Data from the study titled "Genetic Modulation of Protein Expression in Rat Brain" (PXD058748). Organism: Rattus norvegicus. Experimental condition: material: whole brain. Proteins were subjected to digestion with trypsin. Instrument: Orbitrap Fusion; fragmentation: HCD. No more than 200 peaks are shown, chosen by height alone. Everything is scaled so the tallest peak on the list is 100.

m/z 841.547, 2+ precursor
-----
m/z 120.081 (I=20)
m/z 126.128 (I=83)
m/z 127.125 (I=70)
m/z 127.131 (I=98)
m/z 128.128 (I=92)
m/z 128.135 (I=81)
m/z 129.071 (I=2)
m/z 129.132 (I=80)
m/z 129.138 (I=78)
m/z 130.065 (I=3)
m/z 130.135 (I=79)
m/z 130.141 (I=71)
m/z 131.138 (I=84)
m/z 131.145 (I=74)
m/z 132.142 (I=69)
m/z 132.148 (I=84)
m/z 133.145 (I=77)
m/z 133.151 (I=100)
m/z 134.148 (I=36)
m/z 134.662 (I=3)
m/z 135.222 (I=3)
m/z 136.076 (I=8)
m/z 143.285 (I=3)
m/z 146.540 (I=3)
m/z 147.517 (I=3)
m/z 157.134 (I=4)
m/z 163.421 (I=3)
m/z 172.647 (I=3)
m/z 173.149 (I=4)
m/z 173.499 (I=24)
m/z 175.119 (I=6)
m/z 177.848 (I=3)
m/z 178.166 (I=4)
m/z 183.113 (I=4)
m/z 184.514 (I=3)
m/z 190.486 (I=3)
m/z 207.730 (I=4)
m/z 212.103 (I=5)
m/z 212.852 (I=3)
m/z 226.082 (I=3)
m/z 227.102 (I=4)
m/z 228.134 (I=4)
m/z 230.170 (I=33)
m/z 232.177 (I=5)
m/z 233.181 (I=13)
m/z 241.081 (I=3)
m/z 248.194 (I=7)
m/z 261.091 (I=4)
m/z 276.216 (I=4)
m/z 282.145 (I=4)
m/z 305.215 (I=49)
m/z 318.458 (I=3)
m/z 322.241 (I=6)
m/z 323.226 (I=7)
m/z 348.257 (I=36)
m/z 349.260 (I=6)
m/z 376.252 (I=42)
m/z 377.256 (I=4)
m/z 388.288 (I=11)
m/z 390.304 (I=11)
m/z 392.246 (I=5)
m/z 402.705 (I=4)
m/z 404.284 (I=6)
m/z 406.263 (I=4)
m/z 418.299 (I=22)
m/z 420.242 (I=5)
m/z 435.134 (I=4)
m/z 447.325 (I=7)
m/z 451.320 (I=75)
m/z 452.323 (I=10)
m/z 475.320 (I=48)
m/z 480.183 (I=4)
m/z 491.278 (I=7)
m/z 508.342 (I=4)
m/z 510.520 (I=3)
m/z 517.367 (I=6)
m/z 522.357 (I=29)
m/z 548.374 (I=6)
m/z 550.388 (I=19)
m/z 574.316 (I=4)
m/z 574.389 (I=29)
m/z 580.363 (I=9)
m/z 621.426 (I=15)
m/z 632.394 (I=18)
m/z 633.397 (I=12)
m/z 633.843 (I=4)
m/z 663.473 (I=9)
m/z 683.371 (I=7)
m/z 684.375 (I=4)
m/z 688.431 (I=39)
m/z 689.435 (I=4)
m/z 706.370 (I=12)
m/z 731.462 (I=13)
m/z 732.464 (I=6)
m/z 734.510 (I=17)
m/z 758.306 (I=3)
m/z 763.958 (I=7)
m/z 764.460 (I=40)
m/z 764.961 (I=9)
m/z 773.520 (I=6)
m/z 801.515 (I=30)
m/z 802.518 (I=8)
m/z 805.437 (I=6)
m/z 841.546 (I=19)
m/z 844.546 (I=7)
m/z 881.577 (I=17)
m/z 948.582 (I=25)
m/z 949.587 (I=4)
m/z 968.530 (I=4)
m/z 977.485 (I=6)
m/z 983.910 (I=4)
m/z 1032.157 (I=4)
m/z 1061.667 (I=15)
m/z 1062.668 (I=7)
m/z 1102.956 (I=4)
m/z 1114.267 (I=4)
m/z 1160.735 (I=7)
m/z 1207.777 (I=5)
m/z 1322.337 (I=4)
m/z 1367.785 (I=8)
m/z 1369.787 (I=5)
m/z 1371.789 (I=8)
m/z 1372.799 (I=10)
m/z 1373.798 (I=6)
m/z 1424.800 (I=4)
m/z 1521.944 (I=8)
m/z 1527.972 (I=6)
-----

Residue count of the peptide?
It has 10 residues.

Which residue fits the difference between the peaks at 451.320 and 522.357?
Gap: 71.037 | Match: alanine (A) | Residue mass: 71.037

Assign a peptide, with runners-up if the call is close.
{"[TMTpro]-AVVNIFLVAK[TMTpro]": "99%"}

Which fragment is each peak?
y1 +K[TMTpro] 451.320; y2 +A 522.357; y3 +V 621.426; y4 +L 734.510; y5 +F 881.577; y8 +VNI 1207.777; b1 +[TMTpro]-A 376.252; b2 +V 475.320; b3 +V 574.389; b4 +N 688.431; b5 +I 801.515; b6 +F 948.582; b7 +L 1061.667; b8 +V 1160.735; a1 348.257; a2 447.325; a5 773.520; p(2+) 841.546; int. NI 228.134; immonium F 120.081; cleaved tag 305.215; reporter ion 126.128; reporter ion 127.125; reporter ion 127.131; reporter ion 128.128; reporter ion 128.135; reporter ion 129.132; reporter ion 129.138; reporter ion 130.135; reporter ion 130.141; reporter ion 131.138; reporter ion 131.145; reporter ion 132.142; reporter ion 132.148; reporter ion 133.145; reporter ion 133.151; reporter ion 134.148; a1+i 349.260; b1+i 377.256; y1+i 452.323; b4+i 689.435; b5+i 802.518; b6+i 949.587; b7+i 1062.668

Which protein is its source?
Vesicular inhibitory amino acid transporter (Slc32a1, O35458), residues 380 to 389.

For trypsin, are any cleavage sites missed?
The peptide contains none.